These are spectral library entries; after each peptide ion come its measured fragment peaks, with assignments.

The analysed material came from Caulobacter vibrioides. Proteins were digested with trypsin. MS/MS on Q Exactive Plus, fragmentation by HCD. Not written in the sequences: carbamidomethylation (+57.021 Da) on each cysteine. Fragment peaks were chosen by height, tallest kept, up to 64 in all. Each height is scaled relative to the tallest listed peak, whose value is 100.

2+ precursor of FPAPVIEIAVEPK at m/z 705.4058
120.081 47 imm F
127.051 7
129.102 55 y1-H2O
136.076 28
141.102 10 int. PA-CO
145.061 8
147.113 11 y1
159.092 11
169.097 33 int. PA
169.134 37 int. PV-CO
173.055 9
173.129 92
175.119 8
187.071 8
197.128 25 int. PV
201.123 46
216.098 11
217.133 57 a2
226.154 18 y2-H2O
243.135 7 int. IE
244.165 100 y2
245.128 83 b2
249.158 6
269.088 6
277.154 6
287.099 7
302.097 8
310.212 10 int. PVI
316.132 6
316.163 36 b3
355.197 11 y3-H2O
429.004 6
439.256 18 int. PVIE
506.190 6
543.314 11 y5
547.827 51 y10 2+
607.358 7 b6-H2O
613.331 71
623.372 20 int. PVIEIA
656.397 6 y6
659.873 7
722.441 8
736.396 16 b7-H2O
737.404 25
741.422 11
785.439 11 y7
835.463 7
836.463 24
851.484 17
862.461 6
869.489 11
898.521 35 y8
938.514 8
967.605 7
969.608 7
984.507 27
997.592 11 y9
1022.532 10
1094.648 61 y10
1132.657 7
1137.564 18
1165.672 16 y11
1208.582 40
1211.638 9
Match probability: 0.99

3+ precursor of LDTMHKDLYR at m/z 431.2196
91.058 10
93.045 3
96.837 2
98.985 57
102.055 3
104.053 4 imm M
110.072 82 imm H
112.087 3 imm R-NH3
120.081 3
129.102 18
136.075 12 imm Y
149.044 3
157.097 4
157.134 3
166.061 2
167.055 25
167.081 7
168.056 3
169.053 8
175.119 21 y1
183.112 8
189.086 3 int. DT-CO
195.076 3
201.123 14 a2
208.953 18
210.950 11
217.082 4 int. DT
225.043 3
229.118 4 b2
259.075 3
266.160 4 int. HK
316.159 2
320.919 3
344.976 3
359.027 18
361.026 100
362.025 16
416.225 27 y6 2+
451.265 12 y3
481.744 4 y7 2+
532.272 13 y8 2+
566.293 18 y4
580.779 3 y9-H2O 2+
581.273 3 y9-NH3 2+
589.783 19 y9 2+
694.386 21 y5
758.148 3
790.366 3
831.443 11 y6
Match probability: 0.99

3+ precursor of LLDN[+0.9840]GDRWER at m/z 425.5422
88.040 3 imm D
89.060 10
99.045 3
100.233 2
104.053 4
106.049 3
112.087 12 imm R-NH3
115.087 2
116.072 2
120.081 12
125.059 2
129.102 20
130.066 2
130.087 4
133.086 9
136.075 4
147.113 7
158.092 8 y1-NH3
175.119 49 y1
199.180 73 a2
201.123 4 int. LD-CO
217.136 8
219.133 9
223.108 2
227.175 12 b2
229.118 7 int. LD
246.180 10
300.156 9
304.160 3 y2
323.674 33 y4 2+
328.205 3
370.185 3
384.737 3
409.698 100 y6 2+
416.260 3
417.264 4
444.207 11
458.205 8 y7-H2O 2+
458.700 20 y7-NH3 2+
467.212 87 y7 2+
490.240 9 y3
515.719 2 y8-H2O 2+
516.213 13 y8-NH3 2+
524.726 75 y8 2+
530.221 3
545.329 11
581.267 39 y9 2+
582.260 4
603.328 4
629.298 10
644.280 4
648.194 2
801.362 4 y6-NH3
874.335 3
Match probability: 0.99

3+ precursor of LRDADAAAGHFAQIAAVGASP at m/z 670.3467
143.082 2 int. AA
157.097 5 int. VG
159.076 5 int. AS
171.077 2
171.114 2 int. AV
175.119 3
183.149 3
185.092 9 y2-H2O
185.128 2 int. IA
197.128 1
203.103 38 y2
216.098 6 int. GAS
228.134 3 int. AVG
233.164 2
237.123 5
256.129 2 y3-H2O
265.118 3
271.141 2 int. AAAG
297.156 2
313.150 6 y4-H2O
313.185 2 int. AQI
315.166 2 int. VGAS
361.026 3
442.217 2
456.256 3 b4
475.745 7
479.911 2
480.248 2
489.744 11 b10 2+
503.262 2
503.593 8
549.276 2
563.277 16 b11 2+
571.282 10 b5
598.794 24 b12 2+
607.307 7
607.714 2
642.376 11
648.825 10
654.316 2 b13-NH3 2+
662.823 100 b13 2+
685.363 2
705.365 13
710.357 2 b14-H2O 2+
710.865 3 b14-H2O 2+ 13C
719.365 51 b14 2+
719.752 2
740.881 2
746.373 3 b15-NH3 2+
754.884 60 b15 2+
772.397 2
776.402 3
781.886 3 b16-NH3 2+
782.398 2
784.399 3 b8
790.401 60 b16 2+
839.938 7 b17 2+
841.414 8 b9
868.445 9 b18 2+
868.952 12 b18 2+ 13C
962.504 7
978.491 6
1098.542 2
1125.541 2 b11
Match probability: 0.99